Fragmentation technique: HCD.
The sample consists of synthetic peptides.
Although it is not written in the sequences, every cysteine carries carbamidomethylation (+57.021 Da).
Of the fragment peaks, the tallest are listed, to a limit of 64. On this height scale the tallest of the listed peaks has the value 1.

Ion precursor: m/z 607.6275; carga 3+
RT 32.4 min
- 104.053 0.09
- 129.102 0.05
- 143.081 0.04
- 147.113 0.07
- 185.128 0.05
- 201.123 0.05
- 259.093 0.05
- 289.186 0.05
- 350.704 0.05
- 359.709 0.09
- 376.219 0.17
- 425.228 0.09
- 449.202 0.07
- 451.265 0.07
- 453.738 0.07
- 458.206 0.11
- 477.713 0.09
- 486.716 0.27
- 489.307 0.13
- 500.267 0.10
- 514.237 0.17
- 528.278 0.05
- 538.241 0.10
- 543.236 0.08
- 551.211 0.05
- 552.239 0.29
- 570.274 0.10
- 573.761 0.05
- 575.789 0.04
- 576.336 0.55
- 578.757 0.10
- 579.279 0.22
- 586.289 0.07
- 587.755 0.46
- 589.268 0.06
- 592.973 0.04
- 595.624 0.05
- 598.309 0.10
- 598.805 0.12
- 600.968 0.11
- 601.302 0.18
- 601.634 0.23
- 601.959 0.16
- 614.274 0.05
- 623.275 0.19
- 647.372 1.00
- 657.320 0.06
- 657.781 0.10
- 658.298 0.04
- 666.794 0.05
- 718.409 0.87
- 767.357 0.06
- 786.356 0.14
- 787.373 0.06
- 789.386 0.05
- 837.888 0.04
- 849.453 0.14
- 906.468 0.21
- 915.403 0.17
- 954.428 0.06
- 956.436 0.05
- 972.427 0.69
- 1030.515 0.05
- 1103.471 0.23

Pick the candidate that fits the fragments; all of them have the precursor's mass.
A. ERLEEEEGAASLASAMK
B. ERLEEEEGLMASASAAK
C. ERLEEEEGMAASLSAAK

Best fit: C
Ion types: b and y; matched: 13 for A, 15 for B and 25 for C.

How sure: 0.99
Peak labels: immonium M = 104.053 | y1-H2O = 129.102 | internal AA = 143.081 | y1 = 147.113 | y2-NH3 = 201.123 | internal EE = 259.093 | y3 = 289.186 | y8-H2O++ = 350.704 | y8++ = 359.709 | y4 = 376.219 | y9++ = 425.228 | b7-H2O++ = 449.202 | y10++ = 453.738 | b7++ = 458.206 | b8-H2O++ = 477.713 | b8++ = 486.716 | y5 = 489.307 | b4 = 528.278 | b9-H2O++ = 543.236 | b9++ = 552.239 | y6 = 576.336 | b10-H2O++ = 578.757 | b10++ = 587.755 | parent-NH3+++ = 601.959 | b11-H2O++ = 614.274 | b11++ = 623.275 | y7 = 647.372 | b5 = 657.320 | b12-H2O++ = 657.781 | b12++ = 666.794 | y8 = 718.409 | b6 = 786.356 | b16++ = 837.888 | y9 = 849.453 | y10 = 906.468 | b7 = 915.403 | b8-H2O = 954.428 | b8 = 972.427 | b9 = 1103.471